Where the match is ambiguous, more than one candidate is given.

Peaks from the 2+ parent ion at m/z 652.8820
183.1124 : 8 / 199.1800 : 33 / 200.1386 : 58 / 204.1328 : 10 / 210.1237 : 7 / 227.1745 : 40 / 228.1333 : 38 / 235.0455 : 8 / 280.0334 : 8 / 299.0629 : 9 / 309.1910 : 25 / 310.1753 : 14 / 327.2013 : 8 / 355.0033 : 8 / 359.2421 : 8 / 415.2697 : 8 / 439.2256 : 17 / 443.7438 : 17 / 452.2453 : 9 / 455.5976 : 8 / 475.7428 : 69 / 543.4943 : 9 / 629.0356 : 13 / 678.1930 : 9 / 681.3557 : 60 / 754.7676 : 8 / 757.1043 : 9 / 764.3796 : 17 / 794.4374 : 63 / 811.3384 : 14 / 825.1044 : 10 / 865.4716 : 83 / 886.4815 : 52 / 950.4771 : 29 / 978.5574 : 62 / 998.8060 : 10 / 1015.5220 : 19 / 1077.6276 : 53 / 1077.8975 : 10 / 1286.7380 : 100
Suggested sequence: QVVIAITQTFGK
Estimated confidence: 0.99
Modifications: none
Elemental formula: C60H101N15O17
Precursor mass error: -0.4 ppm
Matched intensity: 47%
Precursor neutral mass: 1303.749 Da
Fragment annotation: 200.1386 -> a2 | 204.1328 -> y2 | 210.1237 -> b2-H2O | 228.1333 -> b2 | 309.1910 -> b3-H2O | 310.1753 -> b3-NH3 | 327.2013 -> b3 | 452.2453 -> y4 | 681.3557 -> y6 | 794.4374 -> y7 | 865.4716 -> y8 | 978.5574 -> y9 | 1077.6276 -> y10

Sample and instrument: The sample under study is from Arabidopsis thaliana. Sample conditions: strain: Col-0; extract: anti-YFP co-immunoprecipitate. Digested with trypsin. The mass spectrometer was Q Exactive. Note that fragments of known charge are reported as if singly charged.